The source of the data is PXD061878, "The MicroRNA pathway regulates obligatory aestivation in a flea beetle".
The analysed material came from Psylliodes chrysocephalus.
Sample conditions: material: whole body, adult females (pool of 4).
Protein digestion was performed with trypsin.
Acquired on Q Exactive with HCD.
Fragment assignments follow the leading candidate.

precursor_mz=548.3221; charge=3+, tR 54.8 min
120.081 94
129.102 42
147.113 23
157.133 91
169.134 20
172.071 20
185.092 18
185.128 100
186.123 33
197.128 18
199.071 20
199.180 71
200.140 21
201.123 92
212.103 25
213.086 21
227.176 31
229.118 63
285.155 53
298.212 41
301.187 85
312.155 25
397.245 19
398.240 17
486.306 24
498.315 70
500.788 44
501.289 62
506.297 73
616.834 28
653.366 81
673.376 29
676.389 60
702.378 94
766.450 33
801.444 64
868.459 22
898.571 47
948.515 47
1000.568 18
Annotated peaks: 120.081 (F immonium); 129.102 (y1-H2O); 147.113 (y1); 157.133 (a2); 185.128 (b2); 186.123 (y2-H2O); 285.155 (int LGN); 298.212 (b3); 301.187 (y3); 398.240 (int LLGN); 486.306 (y5); 616.834 (y12(2+)); 673.376 (y13(2+)); 702.378 (y7); 801.444 (y8); 948.515 (y9)
Interpretation: LALLGNLFVSEGKPGK
Match confidence: very strong, 99%
Modifications: none
Formula: C76H127N19O21
Mass error: -0.6 ppm
Explained intensity: 47%
Cleavages seen: 9 of 15
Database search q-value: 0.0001
From protein: DUF1907 domain-containing protein (PSYICH_LOCUS12050, A0A9P0D0Y3)
Location: 176-191
Taxon: Psylliodes chrysocephalus
Neutral mass: 1641.944 Da
Stretches of unproven order: L1-A2, G5-L7, S10-E11, G12-K13, P14-G15